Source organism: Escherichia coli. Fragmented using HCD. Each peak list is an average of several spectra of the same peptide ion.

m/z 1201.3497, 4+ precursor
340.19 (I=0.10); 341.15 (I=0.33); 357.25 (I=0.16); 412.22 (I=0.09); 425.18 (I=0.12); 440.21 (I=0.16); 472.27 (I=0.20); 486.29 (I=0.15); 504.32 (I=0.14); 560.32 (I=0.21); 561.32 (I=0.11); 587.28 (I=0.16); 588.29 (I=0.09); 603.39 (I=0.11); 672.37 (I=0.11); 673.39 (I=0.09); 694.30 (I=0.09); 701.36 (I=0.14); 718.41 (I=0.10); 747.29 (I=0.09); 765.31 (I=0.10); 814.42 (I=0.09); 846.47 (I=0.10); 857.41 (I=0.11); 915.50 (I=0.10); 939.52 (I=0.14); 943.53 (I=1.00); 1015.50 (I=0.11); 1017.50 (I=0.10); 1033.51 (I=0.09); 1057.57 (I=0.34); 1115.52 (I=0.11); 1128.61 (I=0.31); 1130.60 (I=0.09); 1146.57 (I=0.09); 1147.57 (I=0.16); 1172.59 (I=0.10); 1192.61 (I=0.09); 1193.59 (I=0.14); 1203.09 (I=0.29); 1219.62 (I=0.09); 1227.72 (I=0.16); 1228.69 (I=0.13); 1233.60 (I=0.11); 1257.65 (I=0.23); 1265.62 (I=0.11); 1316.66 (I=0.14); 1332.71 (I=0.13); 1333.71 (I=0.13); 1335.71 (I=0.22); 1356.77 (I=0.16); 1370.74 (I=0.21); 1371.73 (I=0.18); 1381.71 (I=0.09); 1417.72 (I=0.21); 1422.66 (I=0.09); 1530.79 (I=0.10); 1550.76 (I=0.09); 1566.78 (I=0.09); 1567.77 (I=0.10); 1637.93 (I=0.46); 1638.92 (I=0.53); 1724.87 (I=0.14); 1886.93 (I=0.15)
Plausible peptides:
* LVGQSFTVTVPDHNTQPLETFAAQYGQGLSNMLEANPGADVFLPK, very likely
Theoretical neutral mass: 4801.3698 Da
Order not shown by the fragments: L1-H13, N14-Q16, P17-L29, S30-M32, G38-A39, L43-K45
Peaks accounted for:
ion	m/z
int. PLE	340.19
int. PGAD	341.15
y(3)	357.25
int. PGADV	440.21
y(9)^2+	472.27
y(4)	504.32
int. PGADVF	587.28
int. PGADVF isotope	588.29
y(5)	603.39
y(6)	718.41
y(8)	846.47
b(9)-18	915.50
y(9)	943.53
y(10)	1057.57
y(11)	1128.61
b(21)-18^2+	1147.57
y(12)	1257.65
y(13)	1370.74
y(13) isotope	1371.73
b(13)	1381.71
b(29)^2+	1550.76
b(16)	1724.87